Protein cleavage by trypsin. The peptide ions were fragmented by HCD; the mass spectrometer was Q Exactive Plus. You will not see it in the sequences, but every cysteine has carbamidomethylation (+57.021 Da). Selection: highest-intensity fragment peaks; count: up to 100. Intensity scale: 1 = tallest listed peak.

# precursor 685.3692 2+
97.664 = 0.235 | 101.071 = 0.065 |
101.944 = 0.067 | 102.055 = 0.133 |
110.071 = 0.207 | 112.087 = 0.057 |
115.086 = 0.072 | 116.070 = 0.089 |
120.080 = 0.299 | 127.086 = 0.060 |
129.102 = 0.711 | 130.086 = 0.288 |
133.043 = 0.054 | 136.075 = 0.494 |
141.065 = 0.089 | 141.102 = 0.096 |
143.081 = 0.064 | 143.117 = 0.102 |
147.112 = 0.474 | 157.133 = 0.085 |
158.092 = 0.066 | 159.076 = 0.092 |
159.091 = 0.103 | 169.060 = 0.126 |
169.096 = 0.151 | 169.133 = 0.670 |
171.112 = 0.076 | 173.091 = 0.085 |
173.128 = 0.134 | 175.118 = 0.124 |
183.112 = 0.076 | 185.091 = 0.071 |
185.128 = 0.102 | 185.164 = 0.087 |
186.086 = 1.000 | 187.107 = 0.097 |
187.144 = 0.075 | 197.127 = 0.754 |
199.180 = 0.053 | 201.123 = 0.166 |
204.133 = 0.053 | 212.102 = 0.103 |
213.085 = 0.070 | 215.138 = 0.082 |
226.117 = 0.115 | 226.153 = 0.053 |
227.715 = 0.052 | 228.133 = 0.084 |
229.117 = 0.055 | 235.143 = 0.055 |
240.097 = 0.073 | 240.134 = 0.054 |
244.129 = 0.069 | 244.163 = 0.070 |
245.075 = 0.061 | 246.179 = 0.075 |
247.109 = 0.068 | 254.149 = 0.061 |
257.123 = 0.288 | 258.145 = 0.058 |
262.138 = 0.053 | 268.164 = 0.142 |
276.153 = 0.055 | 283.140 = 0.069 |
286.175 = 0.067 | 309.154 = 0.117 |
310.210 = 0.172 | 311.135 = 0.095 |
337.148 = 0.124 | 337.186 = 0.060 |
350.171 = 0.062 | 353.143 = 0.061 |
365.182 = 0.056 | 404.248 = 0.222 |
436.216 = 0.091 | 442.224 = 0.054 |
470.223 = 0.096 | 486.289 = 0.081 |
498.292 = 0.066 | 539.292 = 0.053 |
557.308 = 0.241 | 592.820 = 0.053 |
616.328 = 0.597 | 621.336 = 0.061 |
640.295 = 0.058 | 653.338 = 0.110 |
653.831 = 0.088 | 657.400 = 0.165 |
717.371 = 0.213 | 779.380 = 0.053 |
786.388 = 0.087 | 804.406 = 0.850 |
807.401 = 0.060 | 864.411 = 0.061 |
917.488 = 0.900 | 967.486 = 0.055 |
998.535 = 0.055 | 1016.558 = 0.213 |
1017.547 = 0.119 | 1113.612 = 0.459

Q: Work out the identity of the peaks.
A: 129.10 -> y1-18 | 130.09 -> y1-17 | 141.07 -> internal SA-18 | 141.10 -> internal AP-28 | 143.12 -> internal AV-28 | 147.11 -> y1 | 158.09 -> a2 | 159.08 -> internal SA | 169.06 -> b2-17 | 169.10 -> internal AP | 169.13 -> internal PV-28 | 171.11 -> internal AV | 173.13 -> internal IS-28 | 183.11 -> internal IS-18 | 185.09 -> internal PD-28 | 186.09 -> b2 | 197.13 -> internal PV | 201.12 -> internal IS | 213.09 -> internal PD | 240.10 -> b3-17 | 240.13 -> internal SAV-18 | 246.18 -> y2 | 257.12 -> b3 | 258.15 -> internal SAV | 268.16 -> internal APV | 283.14 -> internal NAP | 310.21 -> internal PVI | 337.15 -> b4-17 | 404.25 -> y4 | 436.22 -> b5-17 | 470.22 -> internal PDSAV | 498.29 -> internal PVIST | 557.31 -> y11^2+ | 616.33 -> y6 | 717.37 -> y7 | 786.39 -> y8-18 | 804.41 -> y8 | 917.49 -> y9 | 1016.56 -> y10 | 1113.61 -> y11

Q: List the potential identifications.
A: ANAPVISTPDSAVK
Confidence: almost certain

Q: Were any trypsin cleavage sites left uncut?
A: Missed cleavages: none.